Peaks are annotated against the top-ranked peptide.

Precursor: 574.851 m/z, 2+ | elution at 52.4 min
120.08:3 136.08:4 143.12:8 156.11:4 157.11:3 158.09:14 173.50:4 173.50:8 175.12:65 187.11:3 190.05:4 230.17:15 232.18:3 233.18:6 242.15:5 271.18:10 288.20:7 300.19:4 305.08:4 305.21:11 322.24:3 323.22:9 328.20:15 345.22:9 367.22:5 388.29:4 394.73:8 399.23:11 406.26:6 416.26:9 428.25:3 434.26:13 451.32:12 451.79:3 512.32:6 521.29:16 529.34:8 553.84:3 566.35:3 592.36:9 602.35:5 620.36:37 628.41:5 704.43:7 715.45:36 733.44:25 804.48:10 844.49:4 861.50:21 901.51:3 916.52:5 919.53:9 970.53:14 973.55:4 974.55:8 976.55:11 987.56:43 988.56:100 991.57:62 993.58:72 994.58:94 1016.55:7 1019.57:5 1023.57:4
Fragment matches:
mz,ion
175.12,y1 +R
288.20,y2 +L
345.22,y3 +G
416.26,y4 +A
529.34,y5 +L
628.41,y6 +V
715.45,y7 +S
434.26,b1 +(+304.21)-E
521.29,b2 +S
620.36,b3 +V
733.44,b4 +L
804.48,b5 +A
861.50,b6 +G
157.11,y1-H2O
158.09,y1-NH3
271.18,y2-NH3
328.20,y3-NH3
399.23,y4-NH3
512.32,y5-NH3
602.35,b3-H2O
406.26,a1
592.36,a3
242.15,int LAG
300.19,int SVL
305.21,whole tag
Leading candidate: (+304.21)-ESVLAGLR
Chance of being right: 99%
Other possibilities: none in contention
Mods: a TMTpro tag on the N-terminus; Elemental formula: C44[13C]7H90N12[15N]2O15; Theoretical neutral mass: 1147.6886 Da; Species: Rattus norvegicus; Observed mass: 1147.687 Da

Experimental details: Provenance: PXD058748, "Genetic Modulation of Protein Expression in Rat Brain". The sample derives from Rattus norvegicus. Experimental condition: material: whole brain. Proteolysis was carried out with trypsin. MS2 spectra: HCD, acquired on Orbitrap Fusion.